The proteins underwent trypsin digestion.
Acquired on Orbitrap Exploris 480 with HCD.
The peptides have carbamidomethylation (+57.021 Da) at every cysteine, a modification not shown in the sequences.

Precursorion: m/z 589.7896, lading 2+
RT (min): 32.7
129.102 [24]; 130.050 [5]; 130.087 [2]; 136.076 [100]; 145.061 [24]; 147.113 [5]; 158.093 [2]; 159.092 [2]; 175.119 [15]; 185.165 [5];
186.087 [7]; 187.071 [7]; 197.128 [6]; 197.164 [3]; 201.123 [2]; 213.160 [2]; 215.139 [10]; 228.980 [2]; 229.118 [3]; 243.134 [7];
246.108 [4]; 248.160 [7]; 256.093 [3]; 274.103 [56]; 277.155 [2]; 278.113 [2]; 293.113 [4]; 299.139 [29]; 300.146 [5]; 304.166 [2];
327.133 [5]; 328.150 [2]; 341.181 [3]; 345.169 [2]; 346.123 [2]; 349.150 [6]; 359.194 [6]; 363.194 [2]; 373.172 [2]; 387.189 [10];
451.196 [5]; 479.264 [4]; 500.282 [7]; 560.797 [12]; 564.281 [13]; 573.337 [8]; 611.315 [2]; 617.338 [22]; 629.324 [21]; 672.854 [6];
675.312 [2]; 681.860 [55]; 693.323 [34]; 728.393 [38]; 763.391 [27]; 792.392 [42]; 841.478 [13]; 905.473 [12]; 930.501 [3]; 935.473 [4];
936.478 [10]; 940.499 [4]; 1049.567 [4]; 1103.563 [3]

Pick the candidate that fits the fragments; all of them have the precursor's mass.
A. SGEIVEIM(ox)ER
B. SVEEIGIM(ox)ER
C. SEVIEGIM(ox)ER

Answer A: SGEIVEIM(ox)ER. Matching b and y ions: 9 for A, 5 for B and 5 for C.

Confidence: near certain, 99%
Identified fragments: [(175.119, "y1"), (451.196, "y3"), (564.281, "y4"), (693.323, "y5"), (792.392, "y6"), (905.473, "y7"), (145.061, "b2"), (274.103, "b3"), (387.189, "b4"), (158.093, "y1-NH3"), (500.282, "y4-CH4SO"), (629.324, "y5-CH4SO"), (675.312, "y5-H2O"), (728.393, "y6-CH4SO"), (841.478, "y7-CH4SO"), (256.093, "b3-H2O"), (246.108, "a3"), (359.194, "a4")]